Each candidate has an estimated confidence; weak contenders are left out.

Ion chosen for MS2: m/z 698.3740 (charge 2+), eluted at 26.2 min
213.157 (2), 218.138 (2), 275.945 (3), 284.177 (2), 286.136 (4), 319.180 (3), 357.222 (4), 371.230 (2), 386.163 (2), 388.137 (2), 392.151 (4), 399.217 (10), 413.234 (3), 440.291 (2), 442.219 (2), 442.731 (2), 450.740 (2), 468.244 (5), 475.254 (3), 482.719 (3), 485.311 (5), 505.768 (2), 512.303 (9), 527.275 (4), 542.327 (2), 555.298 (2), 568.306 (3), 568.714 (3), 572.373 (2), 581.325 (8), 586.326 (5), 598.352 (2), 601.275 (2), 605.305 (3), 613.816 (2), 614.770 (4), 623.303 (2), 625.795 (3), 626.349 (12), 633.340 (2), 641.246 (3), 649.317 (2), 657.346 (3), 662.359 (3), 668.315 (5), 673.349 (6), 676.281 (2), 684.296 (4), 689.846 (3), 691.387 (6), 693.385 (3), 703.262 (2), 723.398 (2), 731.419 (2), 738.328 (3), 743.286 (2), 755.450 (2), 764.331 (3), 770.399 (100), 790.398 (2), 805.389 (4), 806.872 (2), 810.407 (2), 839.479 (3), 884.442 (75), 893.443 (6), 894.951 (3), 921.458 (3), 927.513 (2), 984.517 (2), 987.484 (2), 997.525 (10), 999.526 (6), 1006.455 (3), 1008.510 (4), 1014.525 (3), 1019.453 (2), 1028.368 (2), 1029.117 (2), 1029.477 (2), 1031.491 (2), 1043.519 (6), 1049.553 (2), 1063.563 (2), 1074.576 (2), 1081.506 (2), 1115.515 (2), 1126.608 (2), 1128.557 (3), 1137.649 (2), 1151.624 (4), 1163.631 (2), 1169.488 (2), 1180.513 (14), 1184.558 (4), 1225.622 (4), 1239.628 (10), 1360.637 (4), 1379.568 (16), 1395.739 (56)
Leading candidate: AVDLLNPSPAAEAK 0.99
PTMs: none
Molecular formula: C61H102N16O21
Monoisotopic mass: 1394.7405 Da
Precursor mass error: -5.1 ppm
Matched intensity: 53%
Cleavages seen: 8 of 13
Taxon: Periconia digitata
Neutral mass: 1394.733 Da
Termini: one end was not made by the enzyme
Fragment assignments:
y6 586.33
y7 673.35
y8 770.40
y9 884.44
y9++ 442.73
y10 997.53
y12 1225.62
b3 286.14
b4 399.22
b5 512.30
b6 626.35
b7 723.40
b11 1049.55
y6-H2O 568.31
a6 598.35
parent-NH3++ 689.85
parent 1395.74

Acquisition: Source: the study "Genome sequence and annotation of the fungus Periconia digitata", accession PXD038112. Origin (species): Periconia digitata. The sample: strain: Y3 (CNCM I-4278); material: mycelium. Protease: trypsin. Spectrometer: timsTOF Pro.